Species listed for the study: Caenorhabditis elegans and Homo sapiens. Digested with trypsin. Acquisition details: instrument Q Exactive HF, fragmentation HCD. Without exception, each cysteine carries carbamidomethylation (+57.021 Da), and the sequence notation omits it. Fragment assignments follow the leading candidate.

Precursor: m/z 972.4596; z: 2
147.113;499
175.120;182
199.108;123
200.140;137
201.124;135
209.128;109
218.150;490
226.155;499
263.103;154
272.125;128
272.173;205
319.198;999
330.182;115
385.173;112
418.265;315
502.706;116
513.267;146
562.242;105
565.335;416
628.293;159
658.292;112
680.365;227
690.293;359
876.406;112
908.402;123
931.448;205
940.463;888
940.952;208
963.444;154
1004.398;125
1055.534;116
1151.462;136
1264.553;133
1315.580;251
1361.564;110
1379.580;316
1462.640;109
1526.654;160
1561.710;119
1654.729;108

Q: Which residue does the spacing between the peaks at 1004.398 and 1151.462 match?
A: With a residue mass of 147.068, phenylalanine (F) matches the gap of 147.064.

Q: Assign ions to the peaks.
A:
319.198 → y3
940.463 → precursor-CH4SO++
226.155 → b2
147.113 → y1
218.150 → y2
565.335 → y5
690.293 → b12++
1379.580 → b12
418.265 → y4
1315.580 → b12-CH4SO
680.365 → y6
1526.654 → b13
628.293 → b6
263.103 → internal-DF
963.444 → precursor-H2O++
513.267 → b5
200.140 → y2-H2O
1151.462 → b10
201.124 → y2-NH3
1264.553 → b11
1004.398 → b9
199.108 → internal-PT
908.402 → y16++
1561.710 → b14-CH4SO
502.706 → b9++
1055.534 → y9
385.173 → internal-PTAD
876.406 → y16-CH4SO++
1361.564 → b12-H2O
1462.640 → b13-CH4SO
209.128 → b2-NH3

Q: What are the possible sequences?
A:
1. KPTADDNM[+15.9949]DFLDFVTAK (prob. 0.99)